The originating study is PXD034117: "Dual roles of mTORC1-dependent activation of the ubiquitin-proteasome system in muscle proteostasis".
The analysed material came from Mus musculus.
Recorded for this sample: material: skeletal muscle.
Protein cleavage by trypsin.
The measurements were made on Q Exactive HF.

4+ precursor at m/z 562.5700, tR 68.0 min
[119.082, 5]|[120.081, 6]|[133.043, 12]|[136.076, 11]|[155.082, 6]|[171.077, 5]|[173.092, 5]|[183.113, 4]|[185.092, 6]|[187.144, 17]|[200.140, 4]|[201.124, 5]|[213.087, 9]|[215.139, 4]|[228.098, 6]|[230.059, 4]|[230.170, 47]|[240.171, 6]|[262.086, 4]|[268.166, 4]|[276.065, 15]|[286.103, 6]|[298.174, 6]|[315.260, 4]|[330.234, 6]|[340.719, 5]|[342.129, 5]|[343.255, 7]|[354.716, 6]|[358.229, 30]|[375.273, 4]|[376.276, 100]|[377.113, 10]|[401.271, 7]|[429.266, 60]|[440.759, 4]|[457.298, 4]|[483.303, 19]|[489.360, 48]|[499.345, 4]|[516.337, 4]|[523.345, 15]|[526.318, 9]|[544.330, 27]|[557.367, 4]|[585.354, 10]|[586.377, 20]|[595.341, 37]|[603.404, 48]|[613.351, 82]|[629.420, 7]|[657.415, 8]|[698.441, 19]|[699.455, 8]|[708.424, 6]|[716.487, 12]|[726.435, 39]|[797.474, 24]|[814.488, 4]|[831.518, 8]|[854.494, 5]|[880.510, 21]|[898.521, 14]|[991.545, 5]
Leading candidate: [TMT6plex]-QAPSIATIGSTC[Carbamidomethyl]DLNLK[TMT6plex] (confidence 99%)
Molecular formula: C91[13C]8H169N23[15N]2O31S
Calculated monoisotopic mass: 2246.2346 Da
Explained intensity: 79%
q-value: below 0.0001
Source protein: Filamin-C (Flnc, Q8VHX6)
Location: 2144-2160
Observed mass: 2246.251 Da
Assignments:
[119.082, 5] = none|[120.081, 6] = none|[133.043, 12] = imm. C(cam)|[136.076, 11] = none|[155.082, 6] = internal AT-H2O|[171.077, 5] = none|[173.092, 5] = internal AT|[183.113, 4] = internal SI-H2O|[185.092, 6] = internal PS|[187.144, 17] = internal TI-CO|[200.140, 4] = none|[201.124, 5] = internal SI|[213.087, 9] = none|[215.139, 4] = internal TI|[228.098, 6] = none|[230.059, 4] = none|[230.170, 47] = cleaved tag|[240.171, 6] = none|[262.086, 4] = internal TC[Carbamidomethyl]|[268.166, 4] = none|[276.065, 15] = internal C[Carbamidomethyl]D|[286.103, 6] = none|[298.174, 6] = internal PSI|[315.260, 4] = none|[330.234, 6] = a1|[340.719, 5] = none|[342.129, 5] = none|[343.255, 7] = none|[354.716, 6] = none|[358.229, 30] = b1|[375.273, 4] = none|[376.276, 100] = y1|[377.113, 10] = internal TC[Carbamidomethyl]D|[401.271, 7] = a2|[429.266, 60] = b2|[440.759, 4] = none|[457.298, 4] = none|[483.303, 19] = none|[489.360, 48] = y2|[499.345, 4] = none|[516.337, 4] = none|[523.345, 15] = none|[526.318, 9] = b3|[544.330, 27] = none|[557.367, 4] = none|[585.354, 10] = a4|[586.377, 20] = y3-NH3|[595.341, 37] = b4-H2O|[603.404, 48] = y3|[613.351, 82] = b4|[629.420, 7] = none|[657.415, 8] = none|[698.441, 19] = a5|[699.455, 8] = y4-NH3|[708.424, 6] = b5-H2O|[716.487, 12] = y4|[726.435, 39] = b5|[797.474, 24] = b6|[814.488, 4] = y5-NH3|[831.518, 8] = y5|[854.494, 5] = none|[880.510, 21] = b7-H2O|[898.521, 14] = b7|[991.545, 5] = y6